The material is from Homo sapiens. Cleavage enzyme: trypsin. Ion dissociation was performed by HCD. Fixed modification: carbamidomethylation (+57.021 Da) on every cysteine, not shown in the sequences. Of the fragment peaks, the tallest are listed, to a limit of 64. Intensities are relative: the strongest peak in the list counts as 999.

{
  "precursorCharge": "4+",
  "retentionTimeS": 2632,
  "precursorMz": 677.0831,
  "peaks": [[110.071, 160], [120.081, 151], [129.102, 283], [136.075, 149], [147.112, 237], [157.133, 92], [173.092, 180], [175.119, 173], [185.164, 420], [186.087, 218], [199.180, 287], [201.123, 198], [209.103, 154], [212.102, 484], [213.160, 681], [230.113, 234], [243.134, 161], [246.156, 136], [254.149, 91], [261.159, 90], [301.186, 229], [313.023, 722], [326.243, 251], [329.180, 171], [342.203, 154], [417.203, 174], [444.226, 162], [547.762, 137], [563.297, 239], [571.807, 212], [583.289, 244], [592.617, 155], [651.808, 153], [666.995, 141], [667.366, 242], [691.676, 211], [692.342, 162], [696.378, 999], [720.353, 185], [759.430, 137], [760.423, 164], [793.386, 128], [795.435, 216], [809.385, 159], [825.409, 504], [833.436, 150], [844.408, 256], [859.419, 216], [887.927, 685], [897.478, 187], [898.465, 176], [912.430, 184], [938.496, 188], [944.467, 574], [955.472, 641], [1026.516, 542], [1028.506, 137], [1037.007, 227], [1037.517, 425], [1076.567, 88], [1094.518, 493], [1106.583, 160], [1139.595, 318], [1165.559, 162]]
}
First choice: ASAVTAMGQLSSQGLHAPTSPEHAEAR isolated at M+1
Reliability: 0.90
Mods: none
Molecular formula: C112H182N36O40S
Monoisotopic mass: 2703.3035 Da
Explained intensity: 32%
Source protein: Integrator complex assembly factor BRAT1 (BRAT1, Q6PJG6)
Protein's organism: Homo sapiens
Observed mass: 2704.303 Da (M+1 peak)
Order not shown by the fragments: A1-A3, T5-M7, G8-Q9, S12-L15, P18-S20, P21-E22, H23-E25
Ions assigned: 110.07 (immonium H); 175.12 (y1); 212.10 (b3-18); 230.11 (b3); 246.16 (y2); 301.19 (a4); 329.18 (b4); 547.76 (y10^2); 583.29 (y5); 651.81 (y12^2); 691.68 (y20^3); 809.39 (y7); 844.41 (y16^2); 887.93 (y17^2); 944.47 (y18^2); 1037.01 (y20^2); 1037.52 (y20^2+i); 1094.52 (y10); 1165.56 (y11)